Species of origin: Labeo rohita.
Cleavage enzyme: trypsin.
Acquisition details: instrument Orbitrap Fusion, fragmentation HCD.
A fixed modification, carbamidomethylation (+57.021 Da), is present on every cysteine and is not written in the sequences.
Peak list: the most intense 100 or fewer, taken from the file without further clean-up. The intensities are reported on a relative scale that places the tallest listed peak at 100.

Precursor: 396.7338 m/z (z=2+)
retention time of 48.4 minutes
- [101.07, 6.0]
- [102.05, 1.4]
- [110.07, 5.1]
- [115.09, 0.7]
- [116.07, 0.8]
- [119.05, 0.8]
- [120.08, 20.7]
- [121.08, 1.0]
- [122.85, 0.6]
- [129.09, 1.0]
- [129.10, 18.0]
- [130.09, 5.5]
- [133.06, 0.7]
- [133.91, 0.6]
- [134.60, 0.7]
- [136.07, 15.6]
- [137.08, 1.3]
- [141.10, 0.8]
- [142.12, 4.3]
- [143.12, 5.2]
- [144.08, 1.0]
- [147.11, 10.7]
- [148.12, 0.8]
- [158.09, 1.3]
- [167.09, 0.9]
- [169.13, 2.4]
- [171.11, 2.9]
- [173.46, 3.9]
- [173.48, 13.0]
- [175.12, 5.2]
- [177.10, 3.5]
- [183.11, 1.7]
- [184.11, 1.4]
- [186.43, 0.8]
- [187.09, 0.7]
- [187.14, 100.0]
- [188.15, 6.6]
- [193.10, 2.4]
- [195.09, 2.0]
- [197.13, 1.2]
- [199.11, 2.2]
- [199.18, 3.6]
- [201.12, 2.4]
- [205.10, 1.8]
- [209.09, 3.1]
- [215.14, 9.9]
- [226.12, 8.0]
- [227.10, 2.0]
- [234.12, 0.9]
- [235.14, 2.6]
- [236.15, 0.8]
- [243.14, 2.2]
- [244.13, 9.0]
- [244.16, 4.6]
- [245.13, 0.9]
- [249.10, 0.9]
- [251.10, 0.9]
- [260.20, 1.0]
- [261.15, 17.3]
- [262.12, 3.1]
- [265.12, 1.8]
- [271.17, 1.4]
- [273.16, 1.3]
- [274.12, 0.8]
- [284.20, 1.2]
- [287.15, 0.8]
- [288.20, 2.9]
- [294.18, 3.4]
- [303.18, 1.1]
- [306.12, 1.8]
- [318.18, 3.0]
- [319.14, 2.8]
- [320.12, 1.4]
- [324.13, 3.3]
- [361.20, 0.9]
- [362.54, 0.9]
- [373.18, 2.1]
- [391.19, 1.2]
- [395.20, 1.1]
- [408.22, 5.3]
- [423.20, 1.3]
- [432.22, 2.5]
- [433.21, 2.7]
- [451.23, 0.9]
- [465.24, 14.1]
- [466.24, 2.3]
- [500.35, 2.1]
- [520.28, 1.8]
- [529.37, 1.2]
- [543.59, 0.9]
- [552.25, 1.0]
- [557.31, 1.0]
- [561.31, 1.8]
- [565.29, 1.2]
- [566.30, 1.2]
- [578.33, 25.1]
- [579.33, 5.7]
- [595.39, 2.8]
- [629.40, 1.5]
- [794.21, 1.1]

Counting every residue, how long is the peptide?
7 amino acid residues.

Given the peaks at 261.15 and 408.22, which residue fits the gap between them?
The gap equals 147.07 and corresponds to phenylalanine (F), which has a residue mass of 147.07.

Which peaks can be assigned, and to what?
y1 at 147.11 | y2 at 261.15 | y3 at 408.22 | y4 at 465.24 | y5 at 578.33 | b2 at 215.14 | y1-H2O at 129.10 | y1-NH3 at 130.09 | y2-H2O at 243.14 | y2-NH3 at 244.13 | y3-NH3 at 391.19 | y5-NH3 at 561.31 | b2-H2O at 197.13 | a2 at 187.14 | LG-CO internal at 143.12 | LG internal at 171.11 | GF-CO internal at 177.10 | GF internal at 205.10 | FN-CO internal at 234.12 | FN internal at 262.12 | ILG internal at 284.20 | LGF internal at 318.18 | GFN internal at 319.14 | LGFN internal at 432.22 | imm(F) at 120.08 | imm(F) 13C at 121.08 | y1 13C at 148.12 | a2 13C at 188.15 | y2-NH3 13C at 245.13 | y4 13C at 466.24 | y5 13C at 579.33

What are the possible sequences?
TILGFNK
Reliability: confident

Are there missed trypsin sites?
There are none.

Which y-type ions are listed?
y1, y2, y3, y4 and y5.

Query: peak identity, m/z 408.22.
m/z 408.22, ion y3, the last 3 residues (FNK), charge 1+.

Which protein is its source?
Aldose reductase-like protein (ROHU_026557, A0A498MBT3), residues 285 to 291; the same sequence is also encoded elsewhere (other genes: 1).